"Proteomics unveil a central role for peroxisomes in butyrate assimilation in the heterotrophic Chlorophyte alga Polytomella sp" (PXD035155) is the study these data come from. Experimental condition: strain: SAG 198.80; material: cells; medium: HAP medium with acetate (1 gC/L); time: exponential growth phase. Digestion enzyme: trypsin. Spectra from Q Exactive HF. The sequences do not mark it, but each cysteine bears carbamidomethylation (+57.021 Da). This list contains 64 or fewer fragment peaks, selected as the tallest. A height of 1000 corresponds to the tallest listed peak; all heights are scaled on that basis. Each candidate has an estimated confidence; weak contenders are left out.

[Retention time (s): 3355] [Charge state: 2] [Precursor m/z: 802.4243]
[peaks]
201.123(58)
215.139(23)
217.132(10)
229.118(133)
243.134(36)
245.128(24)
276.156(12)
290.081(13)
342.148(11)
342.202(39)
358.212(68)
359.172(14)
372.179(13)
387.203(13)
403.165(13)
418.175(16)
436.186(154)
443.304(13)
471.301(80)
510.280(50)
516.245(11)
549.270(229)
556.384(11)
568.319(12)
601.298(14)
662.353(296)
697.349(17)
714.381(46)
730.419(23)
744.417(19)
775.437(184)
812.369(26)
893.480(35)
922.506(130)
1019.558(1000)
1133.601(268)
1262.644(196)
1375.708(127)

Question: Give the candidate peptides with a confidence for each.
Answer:
  VELENPFILLCEK: 99%

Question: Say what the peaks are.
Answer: 201.123 is a2 | 215.139 is int(EL-CO) | 217.132 is int(PF-CO) | 229.118 is b2 | 243.134 is int(EL) | 245.128 is int(PF) | 276.156 is y2 | 290.081 is int(CE) | 342.202 is b3 | 358.212 is int(PFI) | 359.172 is int(NPF) | 372.179 is int(ELE) | 387.203 is int(LLC) | 403.165 is int(LCE) | 418.175 is y3-H2O | 436.186 is y3 | 510.280 is y8^2+ | 516.245 is int(LLCE) | 549.270 is y4 | 662.353 is y5 | 775.437 is y6 | 922.506 is y7 | 1019.558 is y8 | 1133.601 is y9 | 1262.644 is y10

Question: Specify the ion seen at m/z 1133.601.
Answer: m/z: 1133.601 | Ion: y9 | Description: the last 9 residues (NPFILLCEK), charge 1+